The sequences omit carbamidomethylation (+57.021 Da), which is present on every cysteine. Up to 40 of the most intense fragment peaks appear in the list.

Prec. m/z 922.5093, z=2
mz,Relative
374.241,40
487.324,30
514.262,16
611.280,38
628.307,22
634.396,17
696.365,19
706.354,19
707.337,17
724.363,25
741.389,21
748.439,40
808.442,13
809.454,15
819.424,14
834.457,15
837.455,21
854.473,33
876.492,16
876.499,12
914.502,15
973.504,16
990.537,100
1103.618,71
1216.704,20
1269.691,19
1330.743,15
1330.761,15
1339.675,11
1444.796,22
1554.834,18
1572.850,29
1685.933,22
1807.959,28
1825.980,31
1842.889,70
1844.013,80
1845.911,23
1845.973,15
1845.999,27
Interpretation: GTLQNNLINQNFINLK (very strong, 99%)
Mods: none | Monoisotopic mass: 1842.9952 Da | Bond coverage: 12 of 15 | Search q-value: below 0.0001 | From protein: Aromatic hydrocarbon degradation protein (D1632_07930, A0A3M7LC37) | Precursor neutral mass: 1843.004 Da | Stretches of unproven order: G1-T2, N14-K16
Peak annotations: {"374.241": "y3", "487.324": "y4", "634.396": "y5", "748.439": "y6", "876.492": "y7", "990.537": "y8", "1103.618": "y9", "1216.704": "y10", "1330.743": "y11", "1444.796": "y12", "1572.850": "y13", "1685.933": "y14", "514.262": "b5", "628.307": "b6", "741.389": "b7", "854.473": "b8", "973.504": "y8-17", "611.280": "b6-17", "724.363": "b7-17", "837.455": "b8-17", "1339.675": "b12-18", "1844.013": "parent"}

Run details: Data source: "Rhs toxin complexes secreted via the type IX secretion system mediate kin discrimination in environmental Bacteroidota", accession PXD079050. The sample was obtained from Chryseobacterium nematophagum. Recorded for this sample: material: culture supernatant (secreted proteins); genotype: wild type; time: overnight culture; extract: TCA precipitation. The proteins were cleaved with trypsin. The data come from timsTOF HT.